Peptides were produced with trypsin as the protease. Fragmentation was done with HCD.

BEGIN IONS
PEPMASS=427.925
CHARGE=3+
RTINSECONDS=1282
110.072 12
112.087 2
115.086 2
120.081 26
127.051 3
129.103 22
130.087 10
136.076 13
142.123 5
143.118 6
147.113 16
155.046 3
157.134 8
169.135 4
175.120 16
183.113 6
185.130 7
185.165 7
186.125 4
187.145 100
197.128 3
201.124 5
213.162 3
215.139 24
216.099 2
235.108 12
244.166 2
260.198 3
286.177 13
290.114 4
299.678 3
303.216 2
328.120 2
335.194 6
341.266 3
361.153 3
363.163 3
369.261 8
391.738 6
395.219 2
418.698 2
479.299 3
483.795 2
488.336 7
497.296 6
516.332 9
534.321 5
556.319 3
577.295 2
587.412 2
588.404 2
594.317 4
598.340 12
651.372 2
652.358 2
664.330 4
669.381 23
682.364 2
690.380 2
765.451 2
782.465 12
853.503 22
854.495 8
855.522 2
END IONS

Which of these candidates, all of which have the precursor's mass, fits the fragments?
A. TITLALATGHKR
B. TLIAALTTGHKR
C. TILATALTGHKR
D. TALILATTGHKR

(A)

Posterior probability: 99%
What each peak is: 187.145 [a2]; 215.139 [b2]; 669.381 [y6]; 853.503 [y8]; 175.120 [y1]; 286.177 [int TLA]; 598.340 [y5]; 782.465 [y7]; 110.072 [imm H]; 157.134 [int LA-CO]; 185.130 [int LA]; 335.194 [y6++]; 497.296 [y4]; 391.738 [y7++]; 534.321 [y10++]; 197.128 [b2-H2O]; 299.678 [y5++]; 652.358 [y6-NH3]; 303.216 [y2]; 651.372 [y6-H2O]; 483.795 [y9++]; 112.087 [imm R-NH3]